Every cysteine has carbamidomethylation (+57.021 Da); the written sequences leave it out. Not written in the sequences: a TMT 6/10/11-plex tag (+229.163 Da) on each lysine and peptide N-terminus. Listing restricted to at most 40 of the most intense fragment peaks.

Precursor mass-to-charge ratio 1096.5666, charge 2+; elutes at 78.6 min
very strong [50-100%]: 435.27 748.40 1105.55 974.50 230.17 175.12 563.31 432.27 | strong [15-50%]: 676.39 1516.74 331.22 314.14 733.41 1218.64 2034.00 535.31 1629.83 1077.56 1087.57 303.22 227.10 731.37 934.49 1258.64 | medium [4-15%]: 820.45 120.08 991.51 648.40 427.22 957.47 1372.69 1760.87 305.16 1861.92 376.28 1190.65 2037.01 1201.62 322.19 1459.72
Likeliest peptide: TTMLGSNGNIPEPTDLFR, 0.99
PTMs: only the fixed ones
Calculated monoisotopic mass: 2191.1146 Da
Error: +1.8 ppm
Explained intensity: 94%
Bonds covered: 14 of 17
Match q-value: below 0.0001
From protein: NAD kinase 2, mitochondrial (Nadk2, A0A0B4KEG0)
Peak assignments: imm. F (120.08); y1 (175.12); int PE (227.10); intact tag (230.17); a1 (303.22); y2-NH3 (305.16); int PTD (314.14); y2 (322.19); b1 (331.22); int PTDL (427.22); b2 (432.27); y3 (435.27); a3 (535.31); b3 (563.31); a4 (648.40); b4 (676.39); y6-NH3 (731.37); b5 (733.41); y6 (748.40); b6 (820.45); b7 (934.49); y8-NH3 (957.47); y8 (974.50); b8 (991.51); a9 (1077.56); b9 (1105.55); a10 (1190.65); y10 (1201.62); b10 (1218.64); y11 (1258.64); y12 (1372.69); y13 (1459.72); y14 (1516.74); y15 (1629.83); y16 (1760.87); y17 (1861.92)

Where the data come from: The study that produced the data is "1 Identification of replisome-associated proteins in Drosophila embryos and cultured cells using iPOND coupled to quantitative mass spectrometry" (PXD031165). Species sampled: Drosophila melanogaster. Recorded for this sample: extract: iPOND streptavidin pull-down of EdU-labelled nascent chromatin; multiplexed conditions: EdU pulse and thymidine chase replicates. Peptides were produced with trypsin as the protease. Fragmentation method: HCD.